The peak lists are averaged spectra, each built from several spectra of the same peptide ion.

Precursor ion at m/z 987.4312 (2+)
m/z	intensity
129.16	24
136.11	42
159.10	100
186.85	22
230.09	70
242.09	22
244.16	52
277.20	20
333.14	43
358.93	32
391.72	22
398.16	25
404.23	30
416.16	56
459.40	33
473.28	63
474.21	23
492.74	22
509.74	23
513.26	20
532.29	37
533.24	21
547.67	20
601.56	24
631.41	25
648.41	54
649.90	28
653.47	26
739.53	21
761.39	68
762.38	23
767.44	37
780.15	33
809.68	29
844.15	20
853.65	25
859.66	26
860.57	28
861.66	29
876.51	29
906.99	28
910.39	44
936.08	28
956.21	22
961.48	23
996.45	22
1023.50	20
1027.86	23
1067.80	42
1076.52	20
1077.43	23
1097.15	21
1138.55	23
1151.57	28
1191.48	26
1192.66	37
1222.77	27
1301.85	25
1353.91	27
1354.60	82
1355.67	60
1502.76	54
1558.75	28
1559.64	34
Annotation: 129.16 -> y1-H2O+; 136.11 -> Y immonium; 159.10 -> W immonium; 230.09 -> b2+; 333.14 -> y2+; 398.16 -> b3-H2O+; 404.23 -> y3+; 416.16 -> b3+; 473.28 -> b4+; 474.21 -> b4+ iso1; 533.24 -> y4+; 648.41 -> y5+; 761.39 -> y6+; 762.38 -> y6+ iso1; 780.15 -> y13++; 860.57 -> y7+; 961.48 -> y8+; 1076.52 -> y9+; 1191.48 -> y10+; 1354.60 -> y11+; 1355.67 -> y11+ iso1; 1558.75 -> y13+
First choice: NDWGFYDDTVLDEAWK (99%)
Mods: none | Calculated mass: 1972.8479 Da | Source protein: Phosphoglycerol transferase I (mdoB, P39401) | Protein's organism: Escherichia coli | Order not shown by the fragments: N1-D2, W15-K16

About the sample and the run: Sampled organism(s): Escherichia coli. How were the ions fragmented? By HCD. Low-resolution MS/MS; allow 0.5 m/z on fragment masses.